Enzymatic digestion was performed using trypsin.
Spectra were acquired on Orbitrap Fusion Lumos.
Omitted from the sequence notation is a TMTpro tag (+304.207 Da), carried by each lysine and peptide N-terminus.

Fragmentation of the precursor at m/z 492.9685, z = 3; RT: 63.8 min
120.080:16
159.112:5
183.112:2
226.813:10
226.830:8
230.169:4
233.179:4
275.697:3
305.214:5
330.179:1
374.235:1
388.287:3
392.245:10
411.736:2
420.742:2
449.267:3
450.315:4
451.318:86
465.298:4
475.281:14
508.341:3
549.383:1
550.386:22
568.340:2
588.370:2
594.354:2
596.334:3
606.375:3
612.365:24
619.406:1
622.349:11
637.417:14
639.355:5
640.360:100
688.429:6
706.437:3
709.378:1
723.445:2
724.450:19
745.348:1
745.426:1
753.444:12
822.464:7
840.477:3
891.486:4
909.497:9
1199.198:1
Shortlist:
1) STFISSVK [0.99]
Formula: C55[13C]14H115N11[15N]4O19 | Calculated monoisotopic mass: 1475.8845 Da | Residues whose order the peaks leave open: T2-F3
Ion assignments:
451.318  y1
550.386  y2
275.697  y2++
637.417  y3
724.450  y4
392.245  b1
640.360  b3
753.444  b4
840.477  b5
619.406  y3-H2O
706.437  y4-H2O
475.281  b2-H2O
622.349  b3-H2O
822.464  b5-H2O
909.497  b6-H2O
465.298  a2
612.365  a3
120.080  immonium F
305.214  whole tag